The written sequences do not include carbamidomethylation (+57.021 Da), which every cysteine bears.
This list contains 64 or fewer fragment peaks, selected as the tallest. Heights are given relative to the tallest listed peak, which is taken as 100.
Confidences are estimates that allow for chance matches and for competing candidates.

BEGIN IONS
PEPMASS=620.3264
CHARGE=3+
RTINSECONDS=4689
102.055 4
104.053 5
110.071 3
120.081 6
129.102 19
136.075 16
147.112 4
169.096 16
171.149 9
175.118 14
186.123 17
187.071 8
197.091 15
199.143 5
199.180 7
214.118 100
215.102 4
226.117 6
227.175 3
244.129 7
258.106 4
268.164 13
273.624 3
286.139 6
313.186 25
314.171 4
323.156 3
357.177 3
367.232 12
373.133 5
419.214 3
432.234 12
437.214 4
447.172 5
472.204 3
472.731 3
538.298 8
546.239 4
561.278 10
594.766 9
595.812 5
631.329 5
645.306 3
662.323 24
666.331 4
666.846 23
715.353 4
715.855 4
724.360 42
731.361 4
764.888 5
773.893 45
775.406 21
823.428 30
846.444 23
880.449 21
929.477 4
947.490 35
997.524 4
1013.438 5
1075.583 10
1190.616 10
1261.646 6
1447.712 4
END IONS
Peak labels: y(1) +R (175.118) | y(3) +AW (432.234) | y(4) +E (561.278) | y(5) +T (662.323) | y(6) +L (775.406) | y(7) +A (846.444) | y(8) +T (947.490) | y(9) +K (1075.583) | y(9)^2 (538.298) | y(10) +D (1190.616) | y(10)^2 (595.812) | y(11) +A (1261.646) | y(11)^2 (631.329) | y(12)^2 +A (666.846) | y(13) +D (1447.712) | y(13)^2 (724.360) | y(14)^2 +V (773.893) | y(15)^2 +V (823.428) | y(16)^2 +N (880.449) | b(2) +VN (214.118) | b(3) +V (313.186) | y(8)-H2O (929.477) | y(13)-H2O^2 (715.353) | y(14)-H2O^2 (764.888) | b(2)-NH3 (197.091) | a(2) (186.123) | internal VV-CO (171.149) | internal DA (187.071) | internal VV (199.143) | internal VD (215.102) | internal DK (244.129) | internal DAA (258.106) | internal VDA (286.139) | internal VVD (314.171) | internal VDAA (357.177) | internal DAAD (373.133) | imm(E) (102.055) | y(13)-H2O^2 iso1 (715.855)
Proposed peptide: VNVVDAADKTALTEAWR
Match confidence: 99%
Modified residues: none; Formula: C81H131N23O27; Calculated mass: 1857.9585 Da; Precursor mass error: -0.6 ppm; Intensity explained: 78%; Cleavages seen: 15 of 16; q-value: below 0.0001; Order not shown by the fragments: A15-W16

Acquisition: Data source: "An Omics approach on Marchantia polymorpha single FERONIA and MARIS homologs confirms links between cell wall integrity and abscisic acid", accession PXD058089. The sample was taken from Marchantia polymorpha. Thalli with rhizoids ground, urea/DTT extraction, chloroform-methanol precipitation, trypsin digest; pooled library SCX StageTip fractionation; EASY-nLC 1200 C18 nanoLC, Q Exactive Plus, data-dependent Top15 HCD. Experimental condition: run type: fraction series; material: thallus with rhizoids; pooled conditions: Tak-1, Tak-2, Mpfer-1, Mpmri-1; extract: strong cation exchange fractionation; fraction: SCX fraction 8. The protease used was trypsin. Acquired on Q Exactive Plus with HCD.